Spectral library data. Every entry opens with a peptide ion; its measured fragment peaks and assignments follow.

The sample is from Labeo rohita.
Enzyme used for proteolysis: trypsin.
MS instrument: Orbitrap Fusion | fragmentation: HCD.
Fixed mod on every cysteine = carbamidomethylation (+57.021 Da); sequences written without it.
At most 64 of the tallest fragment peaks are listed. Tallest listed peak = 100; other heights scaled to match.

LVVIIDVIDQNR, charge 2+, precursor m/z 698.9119
    102.054 | 4
    104.052 | 17
    104.059 | 4
    104.518 | 4
    120.080 | 15
    122.342 | 4
    129.101 | 7
    133.010 | 4
    136.075 | 16
    147.111 | 8
    159.091 | 5
    173.471 | 100
    173.488 | 6
    185.163 | 28 <a2>
    199.069 | 8
    201.122 | 8
    204.133 | 6
    207.110 | 5
    213.158 | 39 <b2>
    281.373 | 6
    297.446 | 7
    312.226 | 30 <b3>
    318.176 | 6
    342.200 | 8 <IID internal>
    411.214 | 6
    417.219 | 8 <y3>
    425.304 | 8 <b4>
    481.236 | 8
    490.759 | 8
    524.299 | 10
    532.240 | 7 <y4>
    637.324 | 14
    645.324 | 12 <y5>
    736.390 | 11
    737.383 | 7
    744.391 | 14 <y6>
    750.395 | 15
    794.408 | 8
    816.368 | 7
    859.420 | 34 <y7>
    881.424 | 15
    972.498 | 32 <y8>
    1085.586 | 18 <y9>
    1184.649 | 17 <y10>
Chance of being right: 99%

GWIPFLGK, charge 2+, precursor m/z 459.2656
    107.835 | 4
    112.625 | 4
    120.080 | 15 <F immonium>
    129.101 | 11 <y1-H2O>
    130.086 | 5 <y1-NH3>
    132.079 | 27
    132.089 | 4
    133.085 | 24
    147.112 | 10 <y1>
    154.017 | 4
    165.635 | 6
    170.270 | 5
    173.467 | 100
    173.486 | 23
    177.101 | 33
    185.284 | 6
    187.085 | 19
    193.006 | 5
    204.132 | 11 <y2>
    211.141 | 5
    216.112 | 38 <a2>
    217.132 | 13
    239.146 | 11
    244.106 | 76 <b2>
    245.127 | 26
    248.136 | 7
    250.366 | 6
    255.119 | 5
    281.171 | 8 <y5^2>
    294.180 | 12
    317.217 | 20 <y3>
    358.212 | 14 <IPF internal>
    411.169 | 6
    415.232 | 7 <PFLG internal>
    443.282 | 23
    464.279 | 11 <y4>
    530.784 | 8
    561.335 | 52 <y5>
    641.359 | 8
    674.421 | 12 <y6>
    716.661 | 7
Chance of being right: 99%

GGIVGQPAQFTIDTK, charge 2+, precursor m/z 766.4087
    101.070 | 6 <Q immonium>
    129.101 | 13 <y1-H2O>
    136.075 | 7
    147.112 | 8 <y1>
    173.470 | 19
    175.118 | 5
    185.164 | 4
    186.086 | 5 <GQ internal>
    200.101 | 4 <AQ internal>
    200.138 | 11 <a3>
    201.122 | 4
    228.133 | 41 <b3>
    248.159 | 11 <y2>
    257.159 | 4
    272.170 | 5
    283.174 | 4
    285.154 | 15 <VGQ internal>
    297.155 | 14 <QPA internal>
    299.207 | 9 <a4>
    327.201 | 15 <b4>
    356.227 | 6 <a5>
    363.185 | 7 <y3>
    381.248 | 4
    384.222 | 7 <b5>
    401.248 | 4
    413.211 | 5
    444.221 | 5 <PAQF internal>
    467.259 | 12
    476.270 | 6 <y4>
    484.287 | 8
    495.256 | 4 <b6-NH3>
    510.770 | 7 <y9^2>
    527.260 | 5
    529.280 | 4
    545.269 | 5 <PAQFT internal>
    565.793 | 3 <y10-H2O^2>
    577.316 | 10 <y5>
    578.307 | 3
    640.343 | 5
    652.409 | 5
    658.350 | 3 <PAQFTI internal>
    722.340 | 6
    723.300 | 3
    723.447 | 100
    724.391 | 8 <y6>
    724.437 | 8
    726.873 | 8
    749.426 | 27
    773.378 | 10
    778.370 | 4
    852.437 | 7 <y7>
    874.424 | 4
    923.482 | 4 <y8>
    964.466 | 4
    1002.521 | 5 <y9-H2O>
    1003.507 | 4 <y9-NH3>
    1020.530 | 96 <y9>
    1084.536 | 7
    1130.575 | 5 <y10-H2O>
    1131.559 | 6 <y10-NH3>
    1188.590 | 7 <y11-NH3>
    1205.608 | 37 <y11>
    1222.637 | 5
    1304.669 | 5 <y12>
Chance of being right: 99%

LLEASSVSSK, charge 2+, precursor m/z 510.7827
    101.070 | 3
    102.054 | 9 <E immonium>
    110.070 | 3
    120.079 | 5
    129.065 | 3
    129.101 | 11 <y1-H2O>
    130.085 | 3 <y1-NH3>
    136.075 | 5
    143.117 | 5
    147.111 | 9 <y1>
    155.080 | 4
    159.075 | 3 <AS internal>
    173.473 | 20
    175.070 | 2 <SS internal>
    175.117 | 9
    183.111 | 3
    187.070 | 4
    199.179 | 100 <a2>
    199.210 | 2
    201.085 | 3 <EA internal>
    201.121 | 3
    215.137 | 7 <LE-CO internal>
    227.173 | 35 <b2>
    234.143 | 6 <y2>
    242.113 | 4
    243.132 | 10 <LE internal>
    244.163 | 14
    270.106 | 3
    314.171 | 3 <LEA internal>
    321.174 | 22 <y3>
    339.126 | 3
    356.216 | 5 <b3>
    357.133 | 3
    420.242 | 7 <y4>
    447.232 | 7
    454.245 | 3
    456.206 | 4
    457.269 | 3
    487.287 | 3
    497.267 | 2
    507.274 | 8 <y5>
    514.293 | 5
    525.225 | 3
    569.292 | 4
    574.316 | 7
    594.303 | 20 <y6>
    610.348 | 3
    619.250 | 2
    626.299 | 7
    627.379 | 3
    641.715 | 2
    645.337 | 2
    647.337 | 4
    665.340 | 40 <y7>
    708.335 | 3
    739.380 | 5
    756.411 | 4
    758.381 | 3
    774.389 | 6
    776.372 | 17 <y8-H2O>
    793.347 | 3
    794.382 | 99 <y8>
    840.475 | 6
    907.464 | 22 <y9>
Chance of being right: 99%